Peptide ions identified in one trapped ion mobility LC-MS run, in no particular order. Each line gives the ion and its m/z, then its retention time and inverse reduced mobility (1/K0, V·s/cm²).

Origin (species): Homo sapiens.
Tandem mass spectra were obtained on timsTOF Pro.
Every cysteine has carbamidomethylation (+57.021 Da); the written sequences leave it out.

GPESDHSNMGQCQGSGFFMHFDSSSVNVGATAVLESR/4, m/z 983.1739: 78.1 min, 1/K0 1.189
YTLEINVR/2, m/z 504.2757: 51.0 min, 1/K0 0.857
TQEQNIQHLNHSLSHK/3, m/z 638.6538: 21.0 min, 1/K0 0.870
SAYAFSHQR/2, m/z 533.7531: 16.7 min, 1/K0 0.863
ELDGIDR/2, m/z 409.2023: 26.9 min, 1/K0 0.776
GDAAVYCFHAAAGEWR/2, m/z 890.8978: 52.5 min, 1/K0 1.114
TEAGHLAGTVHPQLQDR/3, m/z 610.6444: 30.8 min, 1/K0 0.903
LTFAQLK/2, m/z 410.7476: 45.3 min, 1/K0 0.780
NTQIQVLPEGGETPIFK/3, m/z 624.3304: 71.2 min, 1/K0 0.926
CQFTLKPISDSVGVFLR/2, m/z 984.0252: 84.1 min, 1/K0 1.167
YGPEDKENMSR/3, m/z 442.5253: 20.1 min, 1/K0 0.773
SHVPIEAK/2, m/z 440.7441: 14.6 min, 1/K0 0.832
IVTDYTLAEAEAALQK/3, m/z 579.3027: 75.1 min, 1/K0 0.865
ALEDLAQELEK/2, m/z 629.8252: 64.3 min, 1/K0 0.957
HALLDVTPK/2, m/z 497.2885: 34.8 min, 1/K0 0.880
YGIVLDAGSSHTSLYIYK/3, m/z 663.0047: 65.8 min, 1/K0 0.964
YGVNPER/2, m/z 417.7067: 20.2 min, 1/K0 0.783
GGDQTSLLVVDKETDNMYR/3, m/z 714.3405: 55.3 min, 1/K0 0.910
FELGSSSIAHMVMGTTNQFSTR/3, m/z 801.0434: 79.6 min, 1/K0 0.937
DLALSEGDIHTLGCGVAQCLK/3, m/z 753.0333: 72.4 min, 1/K0 1.026
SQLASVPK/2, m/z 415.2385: 24.5 min, 1/K0 0.769
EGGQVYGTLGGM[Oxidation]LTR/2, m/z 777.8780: 49.4 min, 1/K0 1.015
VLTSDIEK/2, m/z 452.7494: 28.2 min, 1/K0 0.830
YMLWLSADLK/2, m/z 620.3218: 80.2 min, 1/K0 0.944
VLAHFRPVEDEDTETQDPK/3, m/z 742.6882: 36.3 min, 1/K0 0.909
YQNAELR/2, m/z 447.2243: 18.4 min, 1/K0 0.824
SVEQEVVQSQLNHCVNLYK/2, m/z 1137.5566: 57.5 min, 1/K0 1.302
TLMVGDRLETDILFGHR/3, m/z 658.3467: 71.2 min, 1/K0 0.941
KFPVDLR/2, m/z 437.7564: 38.4 min, 1/K0 0.822